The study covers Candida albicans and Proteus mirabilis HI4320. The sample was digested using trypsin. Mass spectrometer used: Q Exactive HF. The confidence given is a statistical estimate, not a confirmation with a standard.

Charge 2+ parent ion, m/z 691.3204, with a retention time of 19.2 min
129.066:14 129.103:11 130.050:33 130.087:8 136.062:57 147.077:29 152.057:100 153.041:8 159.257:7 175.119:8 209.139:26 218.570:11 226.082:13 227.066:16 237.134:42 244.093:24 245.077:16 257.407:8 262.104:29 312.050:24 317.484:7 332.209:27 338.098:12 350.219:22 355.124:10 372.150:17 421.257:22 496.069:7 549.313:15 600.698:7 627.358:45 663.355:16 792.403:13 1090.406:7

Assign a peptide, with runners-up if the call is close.
HVIAQNEAEQDQ
Chance of being right: 99%
Not ruled out: none

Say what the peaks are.
129.066 (y1-H2O) | 130.050 (y1-NH3) | 147.077 (y1) | 209.139 (a2) | 237.134 (b2) | 244.093 (y2-H2O) | 245.077 (y2-NH3) | 262.104 (y2) | 332.209 (b3-H2O) | 350.219 (b3) | 372.150 (y3-H2O) | 421.257 (b4) | 549.313 (b5) | 663.355 (b6) | 792.403 (b7)

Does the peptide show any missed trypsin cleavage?
None present.

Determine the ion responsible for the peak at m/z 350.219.
m/z: 350.219 | Ion: b3 | Description: the first 3 residues (HVI), charge 1+

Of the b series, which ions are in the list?
b2, b3, b4, b5, b6 and b7.